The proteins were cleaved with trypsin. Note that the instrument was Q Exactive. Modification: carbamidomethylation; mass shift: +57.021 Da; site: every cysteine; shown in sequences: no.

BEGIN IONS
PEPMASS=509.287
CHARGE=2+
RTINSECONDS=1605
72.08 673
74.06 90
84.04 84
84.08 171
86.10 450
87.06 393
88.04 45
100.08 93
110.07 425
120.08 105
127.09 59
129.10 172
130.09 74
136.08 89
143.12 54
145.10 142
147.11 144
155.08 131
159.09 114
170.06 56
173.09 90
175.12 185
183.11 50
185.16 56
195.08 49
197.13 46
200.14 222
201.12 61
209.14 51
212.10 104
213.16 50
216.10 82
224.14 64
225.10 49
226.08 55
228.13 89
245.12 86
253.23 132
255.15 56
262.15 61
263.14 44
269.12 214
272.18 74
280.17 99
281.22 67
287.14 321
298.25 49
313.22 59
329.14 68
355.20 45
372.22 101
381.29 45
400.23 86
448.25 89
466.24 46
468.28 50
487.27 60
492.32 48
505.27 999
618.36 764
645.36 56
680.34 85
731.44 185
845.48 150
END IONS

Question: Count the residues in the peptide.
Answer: 10 residues in total.

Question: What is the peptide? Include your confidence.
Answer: ATNLLGSVSR
Confidence: secure, 99%

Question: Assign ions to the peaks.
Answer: 175.12 y1, 262.15 y2, 448.25 y4, 505.27 y5, 618.36 y6, 731.44 y7, 845.48 y8, 173.09 b2, 287.14 b3, 245.12 y2-NH3, 487.27 y5-H2O, 155.08 b2-H2O, 269.12 b3-H2O, 145.10 a2, 200.14 internal NL-CO, 216.10 internal TN, 228.13 internal NL, 72.08 imm. V, 74.06 imm. T, 86.10 imm. L/I, 87.06 imm. N